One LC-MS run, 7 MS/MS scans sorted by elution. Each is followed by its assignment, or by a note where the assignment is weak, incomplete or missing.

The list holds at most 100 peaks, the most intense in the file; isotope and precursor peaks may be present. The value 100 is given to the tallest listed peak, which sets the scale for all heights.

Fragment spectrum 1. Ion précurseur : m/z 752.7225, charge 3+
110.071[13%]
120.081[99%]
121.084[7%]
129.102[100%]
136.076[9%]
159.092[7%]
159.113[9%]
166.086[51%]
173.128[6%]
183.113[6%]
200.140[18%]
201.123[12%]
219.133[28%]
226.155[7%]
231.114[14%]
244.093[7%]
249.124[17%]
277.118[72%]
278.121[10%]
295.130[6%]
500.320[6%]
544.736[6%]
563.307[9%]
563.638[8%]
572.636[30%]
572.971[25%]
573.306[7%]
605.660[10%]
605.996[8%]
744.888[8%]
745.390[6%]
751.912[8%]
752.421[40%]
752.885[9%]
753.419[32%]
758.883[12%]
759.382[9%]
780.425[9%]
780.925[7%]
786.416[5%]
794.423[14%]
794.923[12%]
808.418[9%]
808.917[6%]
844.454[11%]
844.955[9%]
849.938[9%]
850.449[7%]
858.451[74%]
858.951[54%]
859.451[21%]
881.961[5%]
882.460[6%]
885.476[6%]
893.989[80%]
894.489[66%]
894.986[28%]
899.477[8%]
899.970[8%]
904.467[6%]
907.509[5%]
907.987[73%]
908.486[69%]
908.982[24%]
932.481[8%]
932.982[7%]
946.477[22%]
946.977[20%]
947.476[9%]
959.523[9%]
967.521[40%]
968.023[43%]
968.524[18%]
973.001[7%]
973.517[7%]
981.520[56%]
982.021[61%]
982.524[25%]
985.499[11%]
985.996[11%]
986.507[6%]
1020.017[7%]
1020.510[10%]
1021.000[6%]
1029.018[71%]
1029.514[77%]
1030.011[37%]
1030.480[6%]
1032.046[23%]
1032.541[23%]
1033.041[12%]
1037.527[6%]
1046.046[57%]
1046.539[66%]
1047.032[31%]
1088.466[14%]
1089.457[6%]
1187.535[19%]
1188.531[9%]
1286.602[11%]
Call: AKSYNEQRIRQNVQVFEF
How sure: very high
Intensity explained: 54%; Bonds covered: 8 of 17; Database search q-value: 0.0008
Fragment assignments: 166.086 is y1 | 295.130 is y2 | 985.499 is y15^2 | 1029.018 is y16^2 | 200.140 is b2 | 744.888 is b12^2 | 794.423 is b13^2 | 858.451 is b14^2 | 907.987 is b15^2 | 981.520 is b16^2 | 1046.046 is b17^2 | 277.118 is y2-H2O | 1020.017 is y16-H2O^2 | 1020.510 is y16-NH3^2 | 183.113 is b2-NH3 | 849.938 is b14-NH3^2 | 899.477 is b15-NH3^2 | 973.001 is b16-NH3^2 | 1037.527 is b17-NH3^2 | 244.093 is NE internal | 120.081 is imm(F) | 136.076 is imm(Y) | 121.084 is imm(F)+i | 278.121 is y2-H2O+i | 745.390 is b12^2+i | 794.923 is b13^2+i | 858.951 is b14^2+i | 859.451 is b14^2+2i | 908.486 is b15^2+i | 908.982 is b15^2+2i | 982.021 is b16^2+i | 982.524 is b16^2+2i | 985.996 is y15^2+i | 1029.514 is y16^2+i | 1030.011 is y16^2+2i | 1046.539 is b17^2+i | 1047.032 is b17^2+2i

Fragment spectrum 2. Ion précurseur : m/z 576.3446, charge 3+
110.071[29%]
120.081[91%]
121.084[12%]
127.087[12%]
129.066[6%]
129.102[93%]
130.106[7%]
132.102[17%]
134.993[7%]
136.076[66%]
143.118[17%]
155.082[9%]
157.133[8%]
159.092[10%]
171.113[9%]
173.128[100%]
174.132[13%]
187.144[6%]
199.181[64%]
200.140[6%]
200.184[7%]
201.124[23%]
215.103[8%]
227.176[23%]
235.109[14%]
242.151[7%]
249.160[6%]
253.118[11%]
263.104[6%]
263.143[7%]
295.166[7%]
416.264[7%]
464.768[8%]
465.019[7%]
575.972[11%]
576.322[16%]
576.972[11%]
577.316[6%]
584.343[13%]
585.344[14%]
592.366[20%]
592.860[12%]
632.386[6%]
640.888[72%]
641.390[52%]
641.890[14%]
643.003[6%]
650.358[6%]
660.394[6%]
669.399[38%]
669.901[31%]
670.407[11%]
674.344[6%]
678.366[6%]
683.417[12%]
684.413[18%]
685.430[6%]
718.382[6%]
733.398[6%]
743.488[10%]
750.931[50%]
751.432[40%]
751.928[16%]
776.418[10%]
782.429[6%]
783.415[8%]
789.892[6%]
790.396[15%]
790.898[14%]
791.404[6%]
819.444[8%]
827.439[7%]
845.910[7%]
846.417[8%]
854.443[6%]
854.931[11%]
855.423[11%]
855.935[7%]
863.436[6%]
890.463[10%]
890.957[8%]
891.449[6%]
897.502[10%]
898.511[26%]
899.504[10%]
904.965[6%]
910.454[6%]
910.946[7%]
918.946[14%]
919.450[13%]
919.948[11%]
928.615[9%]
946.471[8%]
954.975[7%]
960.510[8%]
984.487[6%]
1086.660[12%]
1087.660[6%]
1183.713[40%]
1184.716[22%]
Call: LLYGPPGTGKTLLARAV
How sure: low
Not ruled out: LLYGPPGTGKTLIARAV (low)
The I/L forms fit the peaks equally well.
Fragment assignments (first sequence): 416.264 is y4 | 1086.660 is y11 | 1183.713 is y12 | 592.366 is y12^2 | 640.888 is y13^2 | 669.399 is y14^2 | 750.931 is y15^2 | 227.176 is b2 | 171.113 is y2-H2O | 660.394 is y14-H2O^2 | 199.181 is a2 | 136.076 is imm(Y) | 200.184 is a2+i | 641.390 is y13^2+i | 641.890 is y13^2+2i | 669.901 is y14^2+i | 670.407 is y14^2+2i | 751.432 is y15^2+i | 751.928 is y15^2+2i | 1087.660 is y11+i | 1184.716 is y12+i

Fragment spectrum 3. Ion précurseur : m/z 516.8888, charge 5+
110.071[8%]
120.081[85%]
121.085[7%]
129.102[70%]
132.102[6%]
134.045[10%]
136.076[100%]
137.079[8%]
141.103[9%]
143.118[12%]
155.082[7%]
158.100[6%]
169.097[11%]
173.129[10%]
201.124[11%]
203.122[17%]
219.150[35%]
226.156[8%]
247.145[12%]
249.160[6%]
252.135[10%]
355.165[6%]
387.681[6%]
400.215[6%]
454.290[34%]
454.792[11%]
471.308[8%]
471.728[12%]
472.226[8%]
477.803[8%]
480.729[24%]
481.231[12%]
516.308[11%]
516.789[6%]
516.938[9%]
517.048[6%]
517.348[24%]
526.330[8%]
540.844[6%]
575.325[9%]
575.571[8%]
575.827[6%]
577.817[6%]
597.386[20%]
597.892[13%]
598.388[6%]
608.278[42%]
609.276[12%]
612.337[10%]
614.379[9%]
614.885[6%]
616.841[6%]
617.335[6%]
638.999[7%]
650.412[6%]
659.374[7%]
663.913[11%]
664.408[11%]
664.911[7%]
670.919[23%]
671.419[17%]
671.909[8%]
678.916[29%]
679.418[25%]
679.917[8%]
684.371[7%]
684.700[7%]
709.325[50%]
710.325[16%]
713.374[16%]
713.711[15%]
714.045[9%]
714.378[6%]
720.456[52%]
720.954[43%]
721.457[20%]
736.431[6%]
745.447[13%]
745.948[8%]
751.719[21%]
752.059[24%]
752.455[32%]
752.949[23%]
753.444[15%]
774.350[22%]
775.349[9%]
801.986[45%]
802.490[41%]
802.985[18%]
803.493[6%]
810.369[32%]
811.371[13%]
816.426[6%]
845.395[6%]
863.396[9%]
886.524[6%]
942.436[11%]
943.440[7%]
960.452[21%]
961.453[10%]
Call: VFGPDKKLKLSILYPATTGRNFD
How sure: high
Intensity explained: 49%; Bonds covered: 8 of 22; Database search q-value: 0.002; From protein: Peroxiredoxin-6 (PRDX6, P30041); Protein positions: 136-158
Fragment assignments: 134.045 is y1 | 608.278 is y5 | 709.325 is y6 | 355.165 is y6^2 | 810.369 is y7 | 247.145 is b2 | 663.913 is b12^2 | 720.456 is b13^2 | 801.986 is b14^2 | 863.396 is y8-H2O | 960.452 is y9-H2O | 480.729 is y9-H2O^2 | 219.150 is a2 | 141.103 is PA-CO internal | 155.082 is GP internal | 169.097 is PA internal | 173.129 is LS-CO internal | 201.124 is LS internal | 120.081 is imm(F) | 136.076 is imm(Y) | 121.085 is imm(F)+i | 137.079 is imm(Y)+i | 481.231 is y9-H2O^2+i | 609.276 is y5+i | 710.325 is y6+i | 720.954 is b13^2+i | 721.457 is b13^2+2i | 802.490 is b14^2+i | 802.985 is b14^2+2i | 803.493 is b14^2+3i | 811.371 is y7+i | 961.453 is y9-H2O+i

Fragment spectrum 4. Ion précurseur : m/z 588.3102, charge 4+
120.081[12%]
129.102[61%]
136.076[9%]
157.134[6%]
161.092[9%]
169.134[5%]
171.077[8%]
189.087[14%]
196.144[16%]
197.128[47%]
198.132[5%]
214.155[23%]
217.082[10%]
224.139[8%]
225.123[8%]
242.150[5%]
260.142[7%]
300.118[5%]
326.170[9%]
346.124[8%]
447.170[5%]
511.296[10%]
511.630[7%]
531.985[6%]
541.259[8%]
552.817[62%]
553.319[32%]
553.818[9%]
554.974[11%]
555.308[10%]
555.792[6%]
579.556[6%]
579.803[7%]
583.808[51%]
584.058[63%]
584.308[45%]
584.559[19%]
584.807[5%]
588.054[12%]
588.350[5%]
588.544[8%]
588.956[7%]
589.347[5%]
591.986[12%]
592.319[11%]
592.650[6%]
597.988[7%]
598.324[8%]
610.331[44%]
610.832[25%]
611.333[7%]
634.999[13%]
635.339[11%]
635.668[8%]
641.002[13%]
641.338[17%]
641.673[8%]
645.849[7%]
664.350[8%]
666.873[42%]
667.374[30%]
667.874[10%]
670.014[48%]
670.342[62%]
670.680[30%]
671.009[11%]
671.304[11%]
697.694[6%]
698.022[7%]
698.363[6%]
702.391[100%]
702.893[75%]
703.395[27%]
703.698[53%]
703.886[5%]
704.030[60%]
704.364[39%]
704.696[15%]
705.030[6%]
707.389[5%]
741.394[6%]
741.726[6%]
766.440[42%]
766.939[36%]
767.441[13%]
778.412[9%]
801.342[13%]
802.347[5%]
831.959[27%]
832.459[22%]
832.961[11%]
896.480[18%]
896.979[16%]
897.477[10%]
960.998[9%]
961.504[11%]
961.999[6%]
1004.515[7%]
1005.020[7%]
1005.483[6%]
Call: QLTSEEMKAIDGLNRNVRYL
How sure: very high
Intensity explained: 80%; Bonds covered: 11 of 19; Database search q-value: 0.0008
Fragment assignments: 552.817 is y9^2 | 610.331 is y10^2 | 666.873 is y11^2 | 702.391 is y12^2 | 766.440 is y13^2 | 511.296 is y13^3 | 831.959 is y14^2 | 554.974 is y14^3 | 896.480 is y15^2 | 597.988 is y15^3 | 960.998 is y16^2 | 641.002 is y16^3 | 1004.515 is y17^2 | 670.014 is y17^3 | 703.698 is y18^3 | 741.394 is y19^3 | 242.150 is b2 | 224.139 is b2-H2O | 225.123 is b2-NH3 | 326.170 is b3-NH3 | 541.259 is b5-H2O | 801.342 is b7-H2O | 214.155 is a2 | 583.808 is p-H2O^4 | 584.058 is p-NH3^4 | 161.092 is TS-CO internal | 171.077 is TS-H2O internal | 189.087 is TS internal | 217.082 is SE internal | 260.142 is MK internal | 346.124 is SEE internal | 447.170 is TSEE internal | 136.076 is imm(Y) | 511.630 is y13^3+i | 553.319 is y9^2+i | 553.818 is y9^2+2i | 555.308 is y14^3+i | 584.308 is p-NH3^4+i | 584.559 is p-NH3^4+2i | 584.807 is p-NH3^4+3i | 598.324 is y15^3+i | 610.832 is y10^2+i | 611.333 is y10^2+2i | 641.338 is y16^3+i | 641.673 is y16^3+2i | 667.374 is y11^2+i | 667.874 is y11^2+2i | 670.342 is y17^3+i | 670.680 is y17^3+2i | 671.009 is y17^3+3i | 702.893 is y12^2+i | 703.395 is y12^2+2i | 704.030 is y18^3+i | 704.364 is y18^3+2i | 704.696 is y18^3+3i | 741.726 is y19^3+i | 766.939 is y13^2+i | 767.441 is y13^2+2i | 802.347 is b7-H2O+i | 832.459 is y14^2+i | 832.961 is y14^2+2i | 896.979 is y15^2+i | 897.477 is y15^2+2i | 961.504 is y16^2+i | 961.999 is y16^2+2i | 1005.020 is y17^2+i

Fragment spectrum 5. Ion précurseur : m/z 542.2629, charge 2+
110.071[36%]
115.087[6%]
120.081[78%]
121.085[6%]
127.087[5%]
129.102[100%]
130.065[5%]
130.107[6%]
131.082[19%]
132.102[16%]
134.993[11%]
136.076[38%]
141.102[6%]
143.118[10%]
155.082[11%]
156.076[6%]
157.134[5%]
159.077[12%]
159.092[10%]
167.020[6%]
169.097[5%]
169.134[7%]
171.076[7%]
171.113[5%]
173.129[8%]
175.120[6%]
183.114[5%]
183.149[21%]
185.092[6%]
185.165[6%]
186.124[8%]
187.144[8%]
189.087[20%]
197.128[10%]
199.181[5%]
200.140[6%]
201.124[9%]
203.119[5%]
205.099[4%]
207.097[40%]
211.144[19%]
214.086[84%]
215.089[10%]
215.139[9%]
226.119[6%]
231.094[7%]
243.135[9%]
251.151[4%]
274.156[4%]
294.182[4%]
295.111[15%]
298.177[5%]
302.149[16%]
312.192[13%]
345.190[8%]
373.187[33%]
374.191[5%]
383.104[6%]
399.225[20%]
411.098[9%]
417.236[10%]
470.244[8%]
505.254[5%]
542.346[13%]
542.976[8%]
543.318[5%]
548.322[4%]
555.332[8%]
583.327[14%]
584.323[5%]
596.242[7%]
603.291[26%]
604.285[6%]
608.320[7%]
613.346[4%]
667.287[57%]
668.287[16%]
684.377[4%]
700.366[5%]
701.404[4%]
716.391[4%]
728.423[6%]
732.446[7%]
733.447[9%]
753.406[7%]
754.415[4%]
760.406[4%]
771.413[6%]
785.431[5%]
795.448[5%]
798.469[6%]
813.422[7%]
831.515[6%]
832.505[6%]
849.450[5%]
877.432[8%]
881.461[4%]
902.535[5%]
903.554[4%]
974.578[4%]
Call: FM[+15.9949]PGFAPLTS
How sure: high
Intensity explained: 34%; Bonds covered: 4 of 9; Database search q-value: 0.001
Fragment assignments: 207.097 is y2 | 417.236 is y4 | 295.111 is b2 | 596.242 is b5 | 667.287 is b6 | 877.432 is b8 | 189.087 is y2-H2O | 399.225 is y4-H2O | 771.413 is y8-H2O | 603.291 is b6-CH4SO | 813.422 is b8-CH4SO | 294.182 is PLT-H2O internal | 302.149 is PGF internal | 312.192 is PLT internal | 373.187 is PGFA internal | 583.327 is PGFAPL internal | 120.081 is imm(F) | 121.085 is imm(F)+i | 374.191 is PGFA internal+i | 668.287 is b6+i

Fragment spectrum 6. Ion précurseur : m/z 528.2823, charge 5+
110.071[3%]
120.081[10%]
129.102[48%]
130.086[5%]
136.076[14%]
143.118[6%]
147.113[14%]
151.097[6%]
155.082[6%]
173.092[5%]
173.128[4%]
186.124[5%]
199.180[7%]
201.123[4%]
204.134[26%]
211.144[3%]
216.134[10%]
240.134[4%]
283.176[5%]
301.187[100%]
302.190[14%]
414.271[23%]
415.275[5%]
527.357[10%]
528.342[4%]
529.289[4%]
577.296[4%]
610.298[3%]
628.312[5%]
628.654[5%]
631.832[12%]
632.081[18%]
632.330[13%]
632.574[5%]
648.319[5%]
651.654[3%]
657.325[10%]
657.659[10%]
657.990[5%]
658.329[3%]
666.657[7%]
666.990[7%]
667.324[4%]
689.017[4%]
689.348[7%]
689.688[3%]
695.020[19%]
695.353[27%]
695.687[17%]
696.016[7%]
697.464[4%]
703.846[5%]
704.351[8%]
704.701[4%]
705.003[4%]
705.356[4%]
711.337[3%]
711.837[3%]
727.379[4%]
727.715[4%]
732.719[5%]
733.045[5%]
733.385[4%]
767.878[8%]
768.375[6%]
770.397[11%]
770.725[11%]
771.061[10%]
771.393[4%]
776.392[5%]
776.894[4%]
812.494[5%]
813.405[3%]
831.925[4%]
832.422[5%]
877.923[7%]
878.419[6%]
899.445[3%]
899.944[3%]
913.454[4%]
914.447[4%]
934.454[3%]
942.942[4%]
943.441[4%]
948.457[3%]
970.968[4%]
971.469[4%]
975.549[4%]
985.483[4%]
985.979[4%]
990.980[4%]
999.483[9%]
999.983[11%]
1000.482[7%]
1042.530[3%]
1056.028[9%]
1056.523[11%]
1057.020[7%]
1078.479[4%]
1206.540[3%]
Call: ISKEEAMRWFQQKYDGIILPGK
How sure: very high
Intensity explained: 60%; Bonds covered: 14 of 21; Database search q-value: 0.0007; From protein: Large ribosomal subunit protein uL5 (RPL11, P62913); Protein positions: 157-178
Fragment assignments: 147.113 is y1 | 204.134 is y2 | 301.187 is y3 | 151.097 is y3^2 | 414.271 is y4 | 697.464 is y7 | 812.494 is y8 | 975.549 is y9 | 727.379 is y18^3 | 770.397 is y19^3 | 201.123 is b2 | 703.846 is b11^2 | 767.878 is b12^2 | 831.925 is b13^2 | 913.454 is b14^2 | 970.968 is b15^2 | 999.483 is b16^2 | 666.657 is b16^3 | 1056.028 is b17^2 | 704.351 is b17^3 | 129.102 is y1-H2O | 130.086 is y1-NH3 | 186.124 is y2-H2O | 283.176 is y3-H2O | 990.980 is b16-NH3^2 | 173.128 is a2 | 155.082 is PG internal | 211.144 is LP internal | 216.134 is SK internal | 120.081 is imm(F) | 136.076 is imm(Y) | 302.190 is y3+i | 415.275 is y4+i | 666.990 is b16^3+i | 667.324 is b16^3+2i | 727.715 is y18^3+i | 768.375 is b12^2+i | 770.725 is y19^3+i | 771.061 is y19^3+2i | 771.393 is y19^3+3i | 832.422 is b13^2+i | 971.469 is b15^2+i | 999.983 is b16^2+i | 1000.482 is b16^2+2i | 1056.523 is b17^2+i | 1057.020 is b17^2+2i

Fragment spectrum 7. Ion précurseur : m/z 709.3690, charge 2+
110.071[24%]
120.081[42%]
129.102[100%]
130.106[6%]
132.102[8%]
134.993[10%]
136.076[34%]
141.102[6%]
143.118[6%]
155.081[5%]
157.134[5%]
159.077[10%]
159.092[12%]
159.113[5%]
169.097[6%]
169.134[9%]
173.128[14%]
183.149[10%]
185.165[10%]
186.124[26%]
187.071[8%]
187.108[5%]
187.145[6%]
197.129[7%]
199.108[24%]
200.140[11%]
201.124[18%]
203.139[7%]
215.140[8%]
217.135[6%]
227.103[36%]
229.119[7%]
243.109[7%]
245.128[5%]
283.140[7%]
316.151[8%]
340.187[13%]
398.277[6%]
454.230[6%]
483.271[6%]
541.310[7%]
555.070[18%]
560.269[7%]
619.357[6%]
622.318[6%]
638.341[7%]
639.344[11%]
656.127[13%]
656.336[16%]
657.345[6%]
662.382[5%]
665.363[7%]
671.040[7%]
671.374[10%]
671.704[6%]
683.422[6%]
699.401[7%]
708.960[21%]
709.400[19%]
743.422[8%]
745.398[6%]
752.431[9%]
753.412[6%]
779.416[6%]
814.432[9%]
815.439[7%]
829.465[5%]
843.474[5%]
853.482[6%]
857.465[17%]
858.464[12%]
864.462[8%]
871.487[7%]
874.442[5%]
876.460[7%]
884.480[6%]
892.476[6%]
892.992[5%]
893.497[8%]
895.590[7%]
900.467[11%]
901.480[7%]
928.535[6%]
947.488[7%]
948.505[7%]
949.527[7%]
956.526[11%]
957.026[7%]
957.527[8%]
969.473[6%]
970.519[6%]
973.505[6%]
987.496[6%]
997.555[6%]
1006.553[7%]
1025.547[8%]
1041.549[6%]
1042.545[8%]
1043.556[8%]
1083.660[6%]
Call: NQKGIDPFSLDAL
How sure: high
Intensity explained: 11%; Bonds covered: 7 of 12; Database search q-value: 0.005; From protein: T-complex protein 1 subunit zeta (CCT6A, P40227); Protein positions: 293-305
Fragment assignments: 132.102 is y1 | 203.139 is y2 | 243.109 is b2 | 541.310 is b5 | 656.336 is b6 | 900.467 is b8 | 987.496 is b9 | 969.473 is b9-H2O | 120.081 is imm(F) | 657.345 is b6+i

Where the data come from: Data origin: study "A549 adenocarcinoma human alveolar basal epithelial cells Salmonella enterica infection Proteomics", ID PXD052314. Species listed for the study: Escherichia coli and Homo sapiens. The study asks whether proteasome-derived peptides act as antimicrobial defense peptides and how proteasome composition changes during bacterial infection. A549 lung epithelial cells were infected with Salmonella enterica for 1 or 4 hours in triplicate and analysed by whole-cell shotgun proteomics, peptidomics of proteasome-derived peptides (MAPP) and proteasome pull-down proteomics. Sample details: strain: A549; material: cells. Enzyme field: none; sample not digested. The instrument was Orbitrap Exploris 480, and the fragmentation method was HCD.